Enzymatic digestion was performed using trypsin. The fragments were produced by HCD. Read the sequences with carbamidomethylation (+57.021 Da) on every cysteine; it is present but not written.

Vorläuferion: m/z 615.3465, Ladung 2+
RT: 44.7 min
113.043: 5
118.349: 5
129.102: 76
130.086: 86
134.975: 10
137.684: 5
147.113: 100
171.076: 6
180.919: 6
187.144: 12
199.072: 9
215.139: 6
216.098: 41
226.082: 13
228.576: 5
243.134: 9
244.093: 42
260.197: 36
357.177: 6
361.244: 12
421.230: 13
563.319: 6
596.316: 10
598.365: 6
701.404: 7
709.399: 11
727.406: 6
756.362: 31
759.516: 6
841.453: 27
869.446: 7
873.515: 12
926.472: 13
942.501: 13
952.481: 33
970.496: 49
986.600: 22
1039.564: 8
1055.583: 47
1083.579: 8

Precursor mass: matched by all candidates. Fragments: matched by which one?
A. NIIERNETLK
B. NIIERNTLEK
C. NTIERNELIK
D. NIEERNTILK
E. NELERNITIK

NELERNITIK (E).

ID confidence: very strong
Ions assigned: 129.10 [y1-H2O+], 130.09 [y1-NH3+], 147.11 [y1+], 187.14 [internal IT-CO], 215.14 [internal IT], 216.10 [a2+], 226.08 [b2-H2O+], 243.13 [internal EL], 244.09 [b2+], 260.20 [y2+], 357.18 [b3+], 361.24 [y3+], 756.36 [b6+], 841.45 [a7+], 869.45 [b7+], 873.52 [y7+], 942.50 [a8+], 952.48 [b8-H2O+], 970.50 [b8+], 986.60 [y8+], 1055.58 [a9+], 1083.58 [b9+]